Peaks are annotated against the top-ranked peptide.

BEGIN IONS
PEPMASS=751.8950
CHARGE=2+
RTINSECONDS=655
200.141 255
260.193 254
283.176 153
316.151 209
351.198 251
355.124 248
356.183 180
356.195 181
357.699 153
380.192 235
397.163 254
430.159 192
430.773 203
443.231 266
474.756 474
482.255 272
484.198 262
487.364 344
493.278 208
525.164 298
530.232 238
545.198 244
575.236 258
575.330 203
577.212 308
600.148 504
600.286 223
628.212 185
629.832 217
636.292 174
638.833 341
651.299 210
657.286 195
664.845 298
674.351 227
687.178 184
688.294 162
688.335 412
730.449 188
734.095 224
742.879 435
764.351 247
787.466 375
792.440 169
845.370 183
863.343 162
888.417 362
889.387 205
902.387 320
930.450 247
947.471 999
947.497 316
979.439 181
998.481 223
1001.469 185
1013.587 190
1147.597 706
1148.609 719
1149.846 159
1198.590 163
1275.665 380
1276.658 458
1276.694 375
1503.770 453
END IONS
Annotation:
200.141	a2
260.193	y2
356.195	b3
443.231	b4
629.832	y11-NH3(2+)
664.845	y12-H2O(2+)
742.879	precursor-H2O(2+)
787.466	y7
902.387	b8
930.450	y8-NH3
947.497	y8
1147.597	y10
1148.609	y10+i
1275.665	y11
1276.658	y11+i
ID: (+57.02)-VAQSLC(+57.02)GEDLIIK - fair, 65%
Neutral mass: 1501.775 Da

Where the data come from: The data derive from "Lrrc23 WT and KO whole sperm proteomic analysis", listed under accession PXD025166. Sample organism: Mus musculus. Recorded for this sample: material: sperm; genotype: Lrrc23 knockout; extract: urea lysate, trypsin digest. Enzymatic digestion was performed using trypsin. Note that the instrument was timsTOF Pro.